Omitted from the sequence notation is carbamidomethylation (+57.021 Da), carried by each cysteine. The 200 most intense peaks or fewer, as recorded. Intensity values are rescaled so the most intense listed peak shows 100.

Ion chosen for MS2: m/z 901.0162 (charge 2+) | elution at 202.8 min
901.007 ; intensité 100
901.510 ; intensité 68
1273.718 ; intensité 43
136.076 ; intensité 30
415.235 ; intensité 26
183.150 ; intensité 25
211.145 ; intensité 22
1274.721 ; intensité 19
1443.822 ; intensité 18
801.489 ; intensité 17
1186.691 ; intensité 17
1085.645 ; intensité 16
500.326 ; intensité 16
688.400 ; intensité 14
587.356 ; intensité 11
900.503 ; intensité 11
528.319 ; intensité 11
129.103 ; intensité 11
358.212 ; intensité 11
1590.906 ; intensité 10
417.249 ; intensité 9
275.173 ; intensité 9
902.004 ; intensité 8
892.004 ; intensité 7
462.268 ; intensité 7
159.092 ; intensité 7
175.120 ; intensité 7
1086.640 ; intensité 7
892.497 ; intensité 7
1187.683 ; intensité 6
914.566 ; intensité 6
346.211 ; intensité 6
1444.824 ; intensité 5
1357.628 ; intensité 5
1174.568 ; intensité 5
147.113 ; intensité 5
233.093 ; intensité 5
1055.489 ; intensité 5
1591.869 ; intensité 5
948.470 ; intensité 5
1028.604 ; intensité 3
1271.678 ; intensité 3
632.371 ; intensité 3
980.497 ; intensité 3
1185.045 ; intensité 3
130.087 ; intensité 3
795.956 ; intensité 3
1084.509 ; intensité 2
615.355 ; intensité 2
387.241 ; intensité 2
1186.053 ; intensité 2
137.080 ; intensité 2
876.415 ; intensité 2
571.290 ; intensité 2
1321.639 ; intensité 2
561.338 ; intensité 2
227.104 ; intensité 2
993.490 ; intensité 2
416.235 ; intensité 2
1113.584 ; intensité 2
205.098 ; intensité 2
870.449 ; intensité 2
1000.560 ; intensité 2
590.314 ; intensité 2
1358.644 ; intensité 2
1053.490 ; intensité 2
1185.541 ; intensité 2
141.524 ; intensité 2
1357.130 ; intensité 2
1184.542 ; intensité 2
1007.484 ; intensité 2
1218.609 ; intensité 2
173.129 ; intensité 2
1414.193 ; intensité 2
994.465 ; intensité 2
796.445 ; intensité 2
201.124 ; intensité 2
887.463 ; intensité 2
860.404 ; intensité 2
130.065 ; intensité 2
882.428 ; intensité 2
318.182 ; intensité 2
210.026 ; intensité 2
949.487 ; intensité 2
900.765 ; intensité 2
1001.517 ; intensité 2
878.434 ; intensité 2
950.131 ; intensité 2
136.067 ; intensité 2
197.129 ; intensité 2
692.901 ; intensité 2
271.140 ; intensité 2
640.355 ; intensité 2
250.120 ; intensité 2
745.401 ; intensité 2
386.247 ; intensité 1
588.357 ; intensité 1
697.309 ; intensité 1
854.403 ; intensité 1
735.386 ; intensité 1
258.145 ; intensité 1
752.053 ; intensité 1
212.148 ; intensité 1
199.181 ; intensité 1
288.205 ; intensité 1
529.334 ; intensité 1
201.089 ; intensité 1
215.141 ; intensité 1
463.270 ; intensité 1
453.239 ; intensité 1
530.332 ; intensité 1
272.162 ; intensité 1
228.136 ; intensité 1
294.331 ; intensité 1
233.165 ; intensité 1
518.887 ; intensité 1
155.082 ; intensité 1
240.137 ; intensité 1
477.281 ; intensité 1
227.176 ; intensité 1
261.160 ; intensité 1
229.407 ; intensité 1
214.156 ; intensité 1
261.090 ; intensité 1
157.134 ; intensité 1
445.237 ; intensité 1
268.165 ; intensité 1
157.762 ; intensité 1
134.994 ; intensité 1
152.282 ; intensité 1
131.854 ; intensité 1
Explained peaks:
mz,ion
129.10,y(1)-18
130.09,y(1)-17
147.11,y(1)
183.15,a(2)
197.13,int(IT-18)
199.18,int(II-28)
201.12,y(2)-17
205.10,int(FG)
211.15,b(2)
212.15,b(2) iso1
215.14,int(IT)
227.18,int(II)
228.14,int(NI)
233.17,int(LF-28)
258.15,y(3)-17
261.16,int(LF)
271.14,int(AAGA)
272.16,int(ITG)
275.17,y(3)
318.18,int(LFG)
346.21,y(4)
358.21,b(3)
387.24,a(4)
415.24,b(4)
416.24,b(4) iso1
417.25,y(5)
500.33,a(5)
528.32,b(5)
587.36,y(7)
588.36,y(7) iso1
615.36,b(6)
688.40,y(8)
795.96,y(17)^2
801.49,y(9)
870.45,b(9)-17
887.46,b(9)
892.00,precursor-18^2
914.57,y(10)
1000.56,b(10)
1028.60,y(11)
1085.65,y(12)
1086.64,y(12) iso1
1186.69,y(13)
1271.68,b(13)
1273.72,y(14)
1274.72,y(14) iso1
1443.82,y(16)
1444.82,y(16) iso1
1590.91,y(17)
Candidate: PLFGISTGNIITGLAAGAK (confidence 0.99)
Modifications: none | Formula: C82H137N21O24 | Matched intensity: 50% | Source protein: Carbamoyl-phosphate synthase [ammonia], mitochondrial (Cps1, Q8C196) | Protein positions: 289-307 | Taxon: Mus musculus | Observed mass: 1800.018 Da | Cleavage: one end was not made by the enzyme | Order taken from the database: P1-L2, G17-A18

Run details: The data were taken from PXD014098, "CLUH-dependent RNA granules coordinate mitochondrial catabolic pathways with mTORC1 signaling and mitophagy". The origin of the sample is Mus musculus. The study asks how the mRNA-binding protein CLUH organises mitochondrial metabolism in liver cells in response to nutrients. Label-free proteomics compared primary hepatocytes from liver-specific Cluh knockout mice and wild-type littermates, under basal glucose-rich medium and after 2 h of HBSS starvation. The sample: material: primary hepatocytes; genotype: liver-specific Cluh knockout. The digest was prepared with trypsin. Recorded with HCD fragmentation (instrument: Q Exactive).